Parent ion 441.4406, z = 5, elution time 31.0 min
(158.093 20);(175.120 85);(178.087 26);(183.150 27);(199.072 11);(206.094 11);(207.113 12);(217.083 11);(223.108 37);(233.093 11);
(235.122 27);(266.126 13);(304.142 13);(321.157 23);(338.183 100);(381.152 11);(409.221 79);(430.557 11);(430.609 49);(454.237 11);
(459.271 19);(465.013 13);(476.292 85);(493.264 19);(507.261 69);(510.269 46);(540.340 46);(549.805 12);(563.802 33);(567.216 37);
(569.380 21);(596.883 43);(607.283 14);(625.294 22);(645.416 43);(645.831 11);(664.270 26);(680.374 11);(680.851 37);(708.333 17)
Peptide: YSPHQDADPLKPREPAIIR (very likely)
Calculated mass: 2202.1546 Da; Cleavages seen: 6 of 18; Source protein: Cell migration-inducing and hyaluronan-binding protein (CEMIP, Q8WUJ3); Taxon: Homo sapiens; Measured neutral mass: 2202.167 Da
Annotation: y1-NH3 158.09; y1 175.12; a2 223.11; b2-H2O 233.09; int. HQD 381.15; y11 3+ 430.61; y8 2+ 476.29; y9 2+ 540.34; y5 569.38; y10 2+ 596.88; int. PHQDAD 664.27

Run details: The sample under study is from Homo sapiens. Conditions of this sample: material: primary hepatic stellate cells; treatment: vehicle (PBS); time: 1 h; extract: anti-His tag co-immunoprecipitation. The digesting enzyme was trypsin. Instrument: Orbitrap Fusion (fragmentation by HCD).